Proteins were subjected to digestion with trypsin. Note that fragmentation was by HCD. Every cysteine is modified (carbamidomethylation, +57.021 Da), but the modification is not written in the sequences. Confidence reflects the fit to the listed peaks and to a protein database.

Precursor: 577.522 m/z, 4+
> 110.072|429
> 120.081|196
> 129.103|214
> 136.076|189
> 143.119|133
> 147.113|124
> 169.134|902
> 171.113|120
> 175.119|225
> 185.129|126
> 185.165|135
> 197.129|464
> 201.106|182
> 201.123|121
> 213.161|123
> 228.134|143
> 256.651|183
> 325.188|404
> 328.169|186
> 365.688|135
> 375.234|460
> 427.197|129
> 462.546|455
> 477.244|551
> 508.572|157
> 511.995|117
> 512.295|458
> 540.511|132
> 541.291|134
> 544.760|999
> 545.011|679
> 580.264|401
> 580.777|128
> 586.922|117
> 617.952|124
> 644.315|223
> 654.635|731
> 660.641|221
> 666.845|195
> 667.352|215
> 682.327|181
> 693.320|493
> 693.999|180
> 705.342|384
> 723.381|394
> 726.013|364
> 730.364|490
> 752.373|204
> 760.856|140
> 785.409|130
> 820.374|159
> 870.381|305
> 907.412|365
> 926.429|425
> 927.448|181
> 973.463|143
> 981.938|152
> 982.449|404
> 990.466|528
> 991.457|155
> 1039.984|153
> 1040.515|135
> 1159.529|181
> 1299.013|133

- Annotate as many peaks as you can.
  110.072 = imm. H; 175.119 = y1; 201.106 = a2; 256.651 = y4^2; 325.188 = PVQ internal; 328.169 = b3; 365.688 = y6^2; 375.234 = y3; 462.546 = y11^3; 512.295 = y4; 544.760 = y18^4; 545.011 = y18^4 M+1; 580.264 = y9^2; 617.952 = y15^3; 660.641 = y16^3; 693.320 = y11^2; 726.013 = y18^3; 730.364 = y6; 926.429 = y15^2; 973.463 = y8; 981.938 = y16-NH3^2; 990.466 = y16^2; 1039.984 = y17^2; 1159.529 = y9

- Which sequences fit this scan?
  MPVQLSEHPEWNESMHSLR [99%]